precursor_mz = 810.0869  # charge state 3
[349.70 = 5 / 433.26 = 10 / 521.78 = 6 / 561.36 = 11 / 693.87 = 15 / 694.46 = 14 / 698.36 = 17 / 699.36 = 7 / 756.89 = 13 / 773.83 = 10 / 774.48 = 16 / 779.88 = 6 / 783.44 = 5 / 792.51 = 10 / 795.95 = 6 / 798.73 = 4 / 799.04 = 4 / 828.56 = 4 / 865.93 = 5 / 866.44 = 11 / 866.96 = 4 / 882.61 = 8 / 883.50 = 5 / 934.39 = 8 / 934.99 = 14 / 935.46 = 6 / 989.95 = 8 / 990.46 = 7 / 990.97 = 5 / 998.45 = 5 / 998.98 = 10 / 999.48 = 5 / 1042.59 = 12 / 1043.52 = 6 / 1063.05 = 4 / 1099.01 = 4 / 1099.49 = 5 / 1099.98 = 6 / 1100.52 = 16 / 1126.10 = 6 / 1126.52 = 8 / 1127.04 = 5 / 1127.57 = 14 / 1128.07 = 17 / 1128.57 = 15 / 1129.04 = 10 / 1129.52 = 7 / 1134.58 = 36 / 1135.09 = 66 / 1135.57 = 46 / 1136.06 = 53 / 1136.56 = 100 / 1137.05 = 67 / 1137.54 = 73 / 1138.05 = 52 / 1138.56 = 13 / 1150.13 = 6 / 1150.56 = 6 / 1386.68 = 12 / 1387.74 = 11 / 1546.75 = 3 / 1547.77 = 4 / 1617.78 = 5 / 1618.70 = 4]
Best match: (+304.21)-QQHIAC(+57.02)PSC(+57.02)GTYNK(+304.21)R
Probability: 90%
Mods: a TMTpro tag on the N-terminus, carbamidomethylation on C6, carbamidomethylation on C9 and a TMTpro tag on K14 | Elemental formula: C90[13C]14H168N28[15N]4O30S2 | Precursor mass error: -0.3 ppm | Bond coverage: 6 of 14 | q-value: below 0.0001 | From protein: 50S ribosomal protein L32 (rpmF, A0ABY3WIK4) | Position in protein: 38-52 | Protein's organism: Streptomyces formicae
Explained peaks:
- b3^2, 349.70
- b1, 433.26
- b2, 561.36
- y9^2 or b9^2, 693.87
- b3, 698.36
- b3 M+1, 699.36
- y10^2, 773.83
- a4, 783.44
- y12^2, 865.93
- b5, 882.61
- b5 M+1, 883.50
- y13^2, 934.39
- y14^2, 998.98
- y6 or b6, 1042.59
- b14^2, 1127.57
- y9 or b9, 1386.68
- y10, 1546.75
- y10 M+1, 1547.77
- y11, 1617.78
- y11 M+1, 1618.70

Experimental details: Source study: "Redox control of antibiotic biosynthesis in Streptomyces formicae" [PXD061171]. organism=Streptomyces formicae. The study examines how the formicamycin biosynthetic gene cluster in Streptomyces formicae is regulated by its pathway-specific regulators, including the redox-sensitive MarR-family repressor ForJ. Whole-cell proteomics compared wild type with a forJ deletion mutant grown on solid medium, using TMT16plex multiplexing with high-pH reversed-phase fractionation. Experimental condition: material: whole-cell biomass; medium: SFM agar; time: 5 days growth. Protease: trypsin. Note that the data were acquired on Orbitrap Eclipse with CID fragmentation. MS2 resolution: low (0.5 m/z tolerance).